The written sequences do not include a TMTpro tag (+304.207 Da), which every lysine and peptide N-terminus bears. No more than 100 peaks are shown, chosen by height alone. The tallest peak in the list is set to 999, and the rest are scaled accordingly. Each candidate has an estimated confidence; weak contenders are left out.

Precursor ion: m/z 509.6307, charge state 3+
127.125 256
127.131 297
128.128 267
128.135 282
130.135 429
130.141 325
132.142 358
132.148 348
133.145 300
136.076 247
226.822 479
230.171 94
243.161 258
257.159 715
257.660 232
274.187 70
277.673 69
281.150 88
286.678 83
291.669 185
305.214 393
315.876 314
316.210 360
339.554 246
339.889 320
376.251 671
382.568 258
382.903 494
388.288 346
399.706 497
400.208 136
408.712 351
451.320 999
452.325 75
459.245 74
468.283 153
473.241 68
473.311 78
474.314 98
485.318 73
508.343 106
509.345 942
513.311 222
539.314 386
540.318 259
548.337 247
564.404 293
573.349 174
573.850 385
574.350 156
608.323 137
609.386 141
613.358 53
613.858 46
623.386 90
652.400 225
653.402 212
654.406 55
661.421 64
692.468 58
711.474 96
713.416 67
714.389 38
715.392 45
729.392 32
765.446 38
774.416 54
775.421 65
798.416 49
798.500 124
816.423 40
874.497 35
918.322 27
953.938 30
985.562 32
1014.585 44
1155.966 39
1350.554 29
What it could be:
1. AHSESFIK (prob. 0.99)
Chemical formula: C57[13C]14H113N13[15N]4O19; Matched intensity: 49%; Bond coverage: 6 of 7; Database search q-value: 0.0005; Measured neutral mass: 1525.870 Da; Order taken from the database: S3-E4
Interpreted peaks: 127.13: reporter ion, 127.13: reporter ion, 128.13: reporter ion, 128.14: reporter ion, 130.14: reporter ion, 130.14: reporter ion, 132.14: reporter ion, 132.15: reporter ion, 133.15: reporter ion, 257.16: b2^2+, 257.66: b2^2+ 13C, 291.67: b3-H2O^2+, 305.21: tag ion, 376.25: b1, 399.71: b5-H2O^2+, 400.21: b5-H2O^2+ 13C, 408.71: b5^2+, 451.32: y1, 452.33: y1 13C, 473.24: b6-H2O^2+, 485.32: a2, 513.31: b2, 564.40: y2, 711.47: y3, 729.39: b4, 798.50: y4, 816.42: b5, 1014.59: y6

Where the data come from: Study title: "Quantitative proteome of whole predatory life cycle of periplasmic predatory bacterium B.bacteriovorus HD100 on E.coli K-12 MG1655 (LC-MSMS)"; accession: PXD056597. In terms of species, the sample is from Bdellovibrio bacteriovorus HD100. Recorded for this sample: strain: HD100 and K-12 MG1655; material: cell pellet; genotype: wild type; medium: Ca/HEPES buffer. For digestion, trypsin was used. Data were collected on Orbitrap Fusion Lumos.